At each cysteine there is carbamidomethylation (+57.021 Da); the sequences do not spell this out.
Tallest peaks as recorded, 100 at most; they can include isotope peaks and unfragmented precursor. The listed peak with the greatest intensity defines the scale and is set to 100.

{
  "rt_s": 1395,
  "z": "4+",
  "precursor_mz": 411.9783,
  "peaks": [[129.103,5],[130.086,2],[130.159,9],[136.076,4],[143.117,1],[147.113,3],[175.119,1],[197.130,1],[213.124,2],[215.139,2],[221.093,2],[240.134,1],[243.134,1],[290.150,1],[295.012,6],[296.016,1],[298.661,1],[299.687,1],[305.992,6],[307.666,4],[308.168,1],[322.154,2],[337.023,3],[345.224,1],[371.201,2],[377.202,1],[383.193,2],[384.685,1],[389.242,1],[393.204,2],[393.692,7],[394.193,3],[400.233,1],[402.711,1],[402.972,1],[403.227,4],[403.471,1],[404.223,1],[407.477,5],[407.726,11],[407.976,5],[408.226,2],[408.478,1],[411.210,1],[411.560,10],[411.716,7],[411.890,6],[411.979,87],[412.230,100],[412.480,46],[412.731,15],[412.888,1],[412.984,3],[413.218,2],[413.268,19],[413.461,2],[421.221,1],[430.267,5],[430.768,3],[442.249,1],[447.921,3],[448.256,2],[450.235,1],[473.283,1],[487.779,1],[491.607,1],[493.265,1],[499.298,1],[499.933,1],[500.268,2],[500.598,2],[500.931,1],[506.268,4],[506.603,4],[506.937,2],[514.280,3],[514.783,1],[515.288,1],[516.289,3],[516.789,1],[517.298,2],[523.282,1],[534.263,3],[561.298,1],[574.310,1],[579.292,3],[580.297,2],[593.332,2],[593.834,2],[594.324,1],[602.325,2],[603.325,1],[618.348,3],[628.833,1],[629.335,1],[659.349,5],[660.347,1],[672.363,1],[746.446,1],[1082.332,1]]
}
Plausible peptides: {"VRDKDGDLKTQIEK": "near certain"}
Mass error: -0.1 ppm
Matched intensity: 69%
Source protein: C-type lectin domain family 3 member A (CLEC3A, O75596)
Precursor neutral mass: 1643.884 Da
Stretches of unproven order: V1-D3, T10-Q11, I12-E13
Interpreted peaks:
147.113,y1
389.242,y3
618.348,y5
746.446,y6
430.267,y7^2+
487.779,y8^2+
516.289,y9^2+
371.201,b3
499.298,b4
307.666,b5^2+
393.692,b7^2+
450.235,b8^2+
514.280,b9^2+
628.833,b11^2+
500.268,b13^3+
129.103,y1-H2O
130.086,y1-NH3
298.661,b5-H2O^2+
384.685,b7-H2O^2+
407.477,p-H2O^4+
407.726,p-NH3^4+
411.979,p^4+
400.233,int(RDK)
308.168,b5^2+ isotope
394.193,b7^2+ isotope
407.976,p-NH3^4+ isotope
408.226,p-NH3^4+ 2nd isotope
408.478,p-NH3^4+ 3rd isotope
412.230,p^4+ isotope
412.480,p^4+ 2nd isotope
412.731,p^4+ 3rd isotope
430.768,y7^2+ isotope
500.598,b13^3+ isotope
500.931,b13^3+ 2nd isotope
514.783,b9^2+ isotope
515.288,b9^2+ 2nd isotope
516.789,y9^2+ isotope
629.335,b11^2+ isotope

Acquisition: The sample was prepared from Homo sapiens. Enzyme used for proteolysis: trypsin. The method of fragmentation was HCD.